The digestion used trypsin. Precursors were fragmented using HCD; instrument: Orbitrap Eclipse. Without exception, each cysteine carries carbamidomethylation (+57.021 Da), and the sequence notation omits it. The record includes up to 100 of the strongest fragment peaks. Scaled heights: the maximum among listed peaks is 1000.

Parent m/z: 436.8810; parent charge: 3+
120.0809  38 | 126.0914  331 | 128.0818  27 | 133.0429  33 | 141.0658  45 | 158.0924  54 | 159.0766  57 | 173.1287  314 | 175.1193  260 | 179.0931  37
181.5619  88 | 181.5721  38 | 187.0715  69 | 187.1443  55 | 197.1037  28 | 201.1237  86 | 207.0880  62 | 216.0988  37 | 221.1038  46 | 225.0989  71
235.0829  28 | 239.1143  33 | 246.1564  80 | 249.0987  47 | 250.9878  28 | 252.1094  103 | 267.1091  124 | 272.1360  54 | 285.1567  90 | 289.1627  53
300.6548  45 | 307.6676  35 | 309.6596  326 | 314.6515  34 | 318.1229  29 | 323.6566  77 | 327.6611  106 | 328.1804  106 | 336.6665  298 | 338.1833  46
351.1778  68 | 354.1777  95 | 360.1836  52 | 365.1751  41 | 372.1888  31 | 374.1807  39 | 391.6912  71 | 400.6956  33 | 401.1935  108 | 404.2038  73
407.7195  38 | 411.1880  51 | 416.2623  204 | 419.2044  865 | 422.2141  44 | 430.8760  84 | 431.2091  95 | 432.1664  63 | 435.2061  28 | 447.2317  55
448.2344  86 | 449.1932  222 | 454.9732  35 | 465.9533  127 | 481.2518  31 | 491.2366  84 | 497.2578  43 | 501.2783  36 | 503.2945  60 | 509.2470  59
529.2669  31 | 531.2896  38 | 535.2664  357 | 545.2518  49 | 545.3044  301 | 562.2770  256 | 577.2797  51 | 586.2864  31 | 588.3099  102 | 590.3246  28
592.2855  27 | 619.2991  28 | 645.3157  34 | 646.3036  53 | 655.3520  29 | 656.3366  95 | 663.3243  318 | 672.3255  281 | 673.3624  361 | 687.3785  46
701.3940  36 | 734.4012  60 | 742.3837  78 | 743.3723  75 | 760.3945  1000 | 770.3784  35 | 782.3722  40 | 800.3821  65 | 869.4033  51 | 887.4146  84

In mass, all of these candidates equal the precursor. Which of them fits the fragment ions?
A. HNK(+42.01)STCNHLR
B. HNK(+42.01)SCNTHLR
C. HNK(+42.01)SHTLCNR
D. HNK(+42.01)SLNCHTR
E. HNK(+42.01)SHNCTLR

C fits best. Totals of matched b and y ions: 9 for A, 9 for B, 17 for C, 9 for D and 12 for E.

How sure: 0.99
Fragment matches:
m/z 126.0914: immonium K(ac)-17
m/z 133.0429: immonium C(cam)
m/z 158.0924: y1-17
m/z 175.1193: y1
m/z 225.0989: y3^2
m/z 235.0829: b2-17
m/z 252.1094: b2
m/z 272.1360: y2-17
m/z 289.1627: y2
m/z 314.6515: b5-18^2
m/z 323.6566: b5^2
m/z 354.1777: NK(+42.01)S-18 internal
m/z 365.1751: b6-18^2
m/z 372.1888: NK(+42.01)S internal
m/z 374.1807: b6^2
m/z 391.6912: y6-18^2
m/z 400.6956: y6^2
m/z 404.2038: b3-18
m/z 422.2141: b3
m/z 430.8760: precursor-18^3
m/z 431.2091: precursor-18^3 M+1
m/z 432.1664: y3-17
m/z 435.2061: y7-18^2
m/z 449.1932: y3
m/z 481.2518: a4
m/z 491.2366: b4-18
m/z 509.2470: b4
m/z 529.2669: y8^2
m/z 545.2518: y4-17
m/z 562.2770: y4
m/z 577.2797: y9-18^2
m/z 586.2864: y9^2
m/z 645.3157: y5-18
m/z 646.3036: b5
m/z 663.3243: y5
m/z 782.3722: y6-18
m/z 800.3821: y6
m/z 869.4033: y7-18
m/z 887.4146: y7
Probable co-eluting peptide: TVHSLCR [z=2] - b2 201.1237, b3 338.1833, y3 448.2344, y4 535.2664, y5 672.3255